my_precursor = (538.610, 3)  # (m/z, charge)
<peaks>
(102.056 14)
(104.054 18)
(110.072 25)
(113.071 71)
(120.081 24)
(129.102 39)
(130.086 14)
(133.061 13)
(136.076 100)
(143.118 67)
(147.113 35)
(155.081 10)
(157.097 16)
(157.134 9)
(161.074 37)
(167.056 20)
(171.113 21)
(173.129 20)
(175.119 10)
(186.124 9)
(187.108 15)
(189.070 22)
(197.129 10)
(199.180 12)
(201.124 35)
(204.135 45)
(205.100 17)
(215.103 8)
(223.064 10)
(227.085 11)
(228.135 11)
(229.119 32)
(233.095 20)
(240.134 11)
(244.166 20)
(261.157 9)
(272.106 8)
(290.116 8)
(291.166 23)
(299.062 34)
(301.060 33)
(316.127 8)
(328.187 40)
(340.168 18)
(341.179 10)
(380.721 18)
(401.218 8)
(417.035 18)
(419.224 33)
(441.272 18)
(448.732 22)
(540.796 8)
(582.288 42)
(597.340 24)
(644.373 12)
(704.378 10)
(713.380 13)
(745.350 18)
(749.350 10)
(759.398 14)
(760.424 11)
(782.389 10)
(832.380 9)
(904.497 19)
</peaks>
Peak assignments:
104.05 → imm(M)
110.07 → imm(H)
129.10 → y1-H2O
130.09 → y1-NH3
147.11 → y1
161.07 → a2
186.12 → y2-H2O
187.11 → y2-NH3
189.07 → b2
204.14 → y2
228.14 → internal-GIG
272.11 → b3-H2O
290.12 → b3
448.73 → y10²⁺
540.80 → y12²⁺
597.34 → y13²⁺
644.37 → y8
704.38 → y15-H2O²⁺
713.38 → y15²⁺
759.40 → y9
Candidates, best first:
1) GMTMIALHN(deam)GGGVGIGK, 98%
Mods: deamidation on N9
Explained intensity: 29%
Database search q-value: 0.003
Precursor neutral mass: 1612.808 Da

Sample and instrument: Digestion was done with trypsin. The instrument in this experiment was Q Exactive HF; ions were fragmented by HCD.